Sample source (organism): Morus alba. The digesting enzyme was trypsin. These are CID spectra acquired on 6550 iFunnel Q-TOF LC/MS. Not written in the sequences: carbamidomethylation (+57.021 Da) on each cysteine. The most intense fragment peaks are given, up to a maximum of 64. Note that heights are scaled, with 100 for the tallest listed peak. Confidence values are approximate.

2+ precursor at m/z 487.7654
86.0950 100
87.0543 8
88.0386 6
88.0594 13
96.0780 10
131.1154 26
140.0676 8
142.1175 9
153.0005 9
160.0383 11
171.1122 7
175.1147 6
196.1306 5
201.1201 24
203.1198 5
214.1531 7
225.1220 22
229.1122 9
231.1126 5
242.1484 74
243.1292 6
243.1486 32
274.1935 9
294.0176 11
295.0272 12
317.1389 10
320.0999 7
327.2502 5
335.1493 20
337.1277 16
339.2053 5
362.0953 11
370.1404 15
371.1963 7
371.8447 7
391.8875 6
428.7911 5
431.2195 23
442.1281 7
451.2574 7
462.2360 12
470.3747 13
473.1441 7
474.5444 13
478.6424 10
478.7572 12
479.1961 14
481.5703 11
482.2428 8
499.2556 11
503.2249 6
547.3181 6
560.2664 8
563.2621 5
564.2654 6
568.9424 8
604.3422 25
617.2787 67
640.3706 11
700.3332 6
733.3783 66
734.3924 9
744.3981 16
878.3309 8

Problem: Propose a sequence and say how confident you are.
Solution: LQEGALSTR
Match confidence: 0.98

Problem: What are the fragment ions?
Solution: Imm-L/I at 86.0950 | b2 at 242.1484 | y7 at 733.3783 | y6 at 604.3422 | y8^2 at 431.2195 | b2-NH3 at 225.1220 | prec-H2O^2 at 478.7572 | b5 at 499.2556 | b3 at 371.1963 | a2 at 214.1531 | y5 at 547.3181